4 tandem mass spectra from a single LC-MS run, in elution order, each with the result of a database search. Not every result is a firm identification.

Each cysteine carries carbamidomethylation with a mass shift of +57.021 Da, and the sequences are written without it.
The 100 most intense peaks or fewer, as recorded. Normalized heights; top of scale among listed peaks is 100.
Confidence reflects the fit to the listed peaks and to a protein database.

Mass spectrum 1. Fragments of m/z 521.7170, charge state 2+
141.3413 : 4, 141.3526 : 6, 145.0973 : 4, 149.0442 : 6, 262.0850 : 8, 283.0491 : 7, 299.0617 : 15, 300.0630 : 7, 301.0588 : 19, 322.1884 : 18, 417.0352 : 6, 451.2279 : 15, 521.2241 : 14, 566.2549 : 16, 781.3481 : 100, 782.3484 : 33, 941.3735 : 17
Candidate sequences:
* TCSQDEFR (very high)
PTMs: only the fixed ones
Labelled peaks:
b2	262.0850
y2	322.1884
y3	451.2279
y4	566.2549
y6	781.3481
y6 iso1	782.3484
y7	941.3735

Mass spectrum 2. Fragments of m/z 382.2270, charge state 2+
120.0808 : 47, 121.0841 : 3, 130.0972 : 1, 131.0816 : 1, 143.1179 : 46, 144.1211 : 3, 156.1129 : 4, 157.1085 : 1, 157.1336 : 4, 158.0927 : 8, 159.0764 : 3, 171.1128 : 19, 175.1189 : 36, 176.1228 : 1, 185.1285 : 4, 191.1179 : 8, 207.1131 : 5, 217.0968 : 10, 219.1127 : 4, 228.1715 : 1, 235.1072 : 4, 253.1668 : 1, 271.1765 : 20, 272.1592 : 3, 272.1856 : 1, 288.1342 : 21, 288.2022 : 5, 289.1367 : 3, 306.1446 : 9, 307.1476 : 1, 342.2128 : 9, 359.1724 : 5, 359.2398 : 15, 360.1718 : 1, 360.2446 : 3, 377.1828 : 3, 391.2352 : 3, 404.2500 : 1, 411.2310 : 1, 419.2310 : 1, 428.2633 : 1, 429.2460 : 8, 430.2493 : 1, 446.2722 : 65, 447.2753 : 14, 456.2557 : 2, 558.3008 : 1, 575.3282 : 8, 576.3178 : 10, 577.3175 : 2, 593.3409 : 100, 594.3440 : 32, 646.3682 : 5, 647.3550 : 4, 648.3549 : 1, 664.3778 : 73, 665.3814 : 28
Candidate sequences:
* VAFSAIR (very high)
PTMs: none
Labelled peaks:
immonium F	120.0808
immonium F iso1	121.0841
int. SA-CO	131.0816
a2	143.1179
a2 iso1	144.1211
y1-H2O	157.1085
int. AI-CO	157.1336
y1-NH3	158.0927
int. SA	159.0764
b2	171.1128
y1	175.1189
y1 iso1	176.1228
int. AI	185.1285
int. AF-CO	191.1179
int. FS-CO	207.1131
int. FS-H2O	217.0968
int. AF	219.1127
int. FS	235.1072
y2-NH3	271.1765
int. SAI	272.1592
int. AFS-H2O	288.1342
y2	288.2022
int. AFS-H2O iso1	289.1367
int. AFS	306.1446
int. AFS iso1	307.1476
y3-NH3	342.2128
y3	359.2398
y3 iso1	360.2446
int. AFSA	377.1828
int. FSAI	419.2310
y4-H2O	428.2633
y4-NH3	429.2460
y4-NH3 iso1	430.2493
y4	446.2722
y4 iso1	447.2753
y5-H2O	575.3282
y5-NH3	576.3178
y5-NH3 iso1	577.3175
y5	593.3409
y5 iso1	594.3440
y6-H2O	646.3682
y6-NH3	647.3550
y6-NH3 iso1	648.3549
y6	664.3778
y6 iso1	665.3814

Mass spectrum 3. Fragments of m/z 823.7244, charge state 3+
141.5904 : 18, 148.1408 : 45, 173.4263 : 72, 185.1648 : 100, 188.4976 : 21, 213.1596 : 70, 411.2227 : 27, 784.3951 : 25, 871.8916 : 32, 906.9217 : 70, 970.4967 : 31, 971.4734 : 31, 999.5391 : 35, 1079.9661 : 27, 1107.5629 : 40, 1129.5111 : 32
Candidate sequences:
* IVVGCEATSCGDLHSVMLEYTK (low)
Labelled peaks:
a2	185.1648
b2	213.1596
y3	411.2227
y6	784.3951
y8	970.4967
y9	1107.5629

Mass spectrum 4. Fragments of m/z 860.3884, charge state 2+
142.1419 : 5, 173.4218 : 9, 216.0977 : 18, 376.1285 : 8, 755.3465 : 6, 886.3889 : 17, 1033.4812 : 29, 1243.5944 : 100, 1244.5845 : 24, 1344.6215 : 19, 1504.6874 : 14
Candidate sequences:
* SQCTPLFMNAYTMR (high)
PTMs: only the fixed ones
Labelled peaks:
b2	216.0977
b3	376.1285
y6	755.3465
y7	886.3889
y10	1243.5944

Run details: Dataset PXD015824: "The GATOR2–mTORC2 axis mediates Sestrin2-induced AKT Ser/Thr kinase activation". The sample derives from Homo sapiens. Sample conditions: strain: HepG2; material: cell lysate; extract: anti-Flag pull-down; time: 24 h after adenovirus. Digestion enzyme: trypsin. These are HCD spectra acquired on Orbitrap Fusion.